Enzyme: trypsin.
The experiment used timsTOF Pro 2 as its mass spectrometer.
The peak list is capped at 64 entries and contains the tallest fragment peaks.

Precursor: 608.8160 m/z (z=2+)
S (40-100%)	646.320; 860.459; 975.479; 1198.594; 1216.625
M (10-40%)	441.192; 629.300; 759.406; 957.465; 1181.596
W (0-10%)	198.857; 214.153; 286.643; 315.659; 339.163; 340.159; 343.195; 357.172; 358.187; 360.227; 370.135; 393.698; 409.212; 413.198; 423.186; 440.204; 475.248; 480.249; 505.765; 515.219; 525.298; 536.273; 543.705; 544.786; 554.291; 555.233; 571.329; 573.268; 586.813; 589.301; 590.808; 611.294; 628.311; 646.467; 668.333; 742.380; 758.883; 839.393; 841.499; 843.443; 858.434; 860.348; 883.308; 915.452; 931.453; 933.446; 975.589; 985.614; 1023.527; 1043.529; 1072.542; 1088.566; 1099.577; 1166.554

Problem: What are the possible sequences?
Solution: QLDTLGNDKGR - 0.99

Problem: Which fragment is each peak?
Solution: {"prec": 1216.625, "y9": 975.479, "y6": 646.320, "y8": 860.459, "y7": 759.406, "y9-H2O": 957.465, "b4-NH3": 441.192, "y6-NH3": 629.300, "y10": 1088.566, "b3-H2O": 339.163, "y8-NH3": 843.443, "y3": 360.227, "y10-NH3 2+": 536.273, "b4-H2O": 440.204, "y5": 589.301, "b7": 742.380, "b8-H2O": 839.393, "y10 2+": 544.786, "b3": 357.172, "a2": 214.153, "b6-NH3": 611.294, "y6-H2O": 628.311, "y5-NH3 2+": 286.643}

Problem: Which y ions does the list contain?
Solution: y3, y5, y6, y7, y8, y9 and y10.

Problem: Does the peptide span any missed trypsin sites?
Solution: missed=1; after K9.

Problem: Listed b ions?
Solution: b3 and b7.

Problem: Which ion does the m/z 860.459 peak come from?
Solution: m/z 860.459 corresponds to y8, i.e. the last 8 residues (TLGNDKGR), charge 1+.